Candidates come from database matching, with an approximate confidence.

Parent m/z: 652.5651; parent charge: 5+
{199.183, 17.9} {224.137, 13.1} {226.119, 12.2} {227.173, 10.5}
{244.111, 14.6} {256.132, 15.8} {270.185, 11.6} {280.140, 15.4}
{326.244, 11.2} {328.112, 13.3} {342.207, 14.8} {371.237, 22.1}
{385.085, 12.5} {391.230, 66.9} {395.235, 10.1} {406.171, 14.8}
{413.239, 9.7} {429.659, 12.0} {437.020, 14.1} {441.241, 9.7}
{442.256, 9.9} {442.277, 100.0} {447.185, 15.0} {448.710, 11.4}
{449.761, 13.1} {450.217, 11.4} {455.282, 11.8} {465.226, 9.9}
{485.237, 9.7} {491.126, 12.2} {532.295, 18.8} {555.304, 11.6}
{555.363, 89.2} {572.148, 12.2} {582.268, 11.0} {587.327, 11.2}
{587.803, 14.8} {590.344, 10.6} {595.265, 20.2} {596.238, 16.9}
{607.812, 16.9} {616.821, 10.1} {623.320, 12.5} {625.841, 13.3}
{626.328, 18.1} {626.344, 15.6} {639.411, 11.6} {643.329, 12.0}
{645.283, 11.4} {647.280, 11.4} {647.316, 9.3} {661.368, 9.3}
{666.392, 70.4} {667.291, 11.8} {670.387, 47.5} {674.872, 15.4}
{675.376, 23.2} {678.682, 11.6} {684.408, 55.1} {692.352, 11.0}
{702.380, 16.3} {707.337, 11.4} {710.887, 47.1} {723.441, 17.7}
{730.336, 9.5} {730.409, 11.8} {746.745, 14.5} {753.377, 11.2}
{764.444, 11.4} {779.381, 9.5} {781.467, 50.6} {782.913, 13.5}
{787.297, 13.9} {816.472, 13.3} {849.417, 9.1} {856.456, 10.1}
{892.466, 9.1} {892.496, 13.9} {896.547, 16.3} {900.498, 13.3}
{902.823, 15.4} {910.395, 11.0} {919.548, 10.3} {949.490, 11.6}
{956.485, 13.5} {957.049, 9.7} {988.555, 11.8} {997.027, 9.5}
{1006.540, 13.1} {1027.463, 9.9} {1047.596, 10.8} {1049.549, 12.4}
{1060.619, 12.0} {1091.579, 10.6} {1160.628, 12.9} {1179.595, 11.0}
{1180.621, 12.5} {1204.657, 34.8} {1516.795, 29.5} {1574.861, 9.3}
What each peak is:
442.277 y4
555.363 y5
666.392 y6-H2O
391.230 y7²⁺
684.408 y6
781.467 y7
1516.795 b14
675.376 b12²⁺ 13C
371.237 y3
532.295 b9²⁺
199.183 a2
626.344 y12²⁺
280.140 AHA internal
674.872 b12²⁺
892.496 y9-NH3
900.498 b17²⁺
226.119 GAP internal
730.409 y14²⁺
764.444 y7-NH3
326.244 ILV internal
227.173 b2
616.821 b11-NH3²⁺
856.456 b16-NH3²⁺
413.239 ELAV internal
Putative IDs: {"LILVTDRHDADVAPLVAHAQTIGAPELAVPR": "high, 90%"}
Mods: none; Molecular formula: C145H240N42O43; Precursor error: +0.2 ppm; Share of listed intensity explained: 41%; Bonds covered: 11 of 30; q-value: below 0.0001; Protein match: Acyl-acyl carrier protein synthetase (CCNA_01807, A0A0H3C7G6); Species: Caulobacter vibrioides

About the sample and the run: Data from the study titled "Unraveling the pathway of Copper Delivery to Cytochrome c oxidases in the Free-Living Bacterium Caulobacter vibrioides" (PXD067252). Derived from Caulobacter vibrioides NA1000. Sample conditions: strain: NA1000; material: whole cells. Proteins were proteolysed with trypsin. Acquisition was done on timsTOF Pro.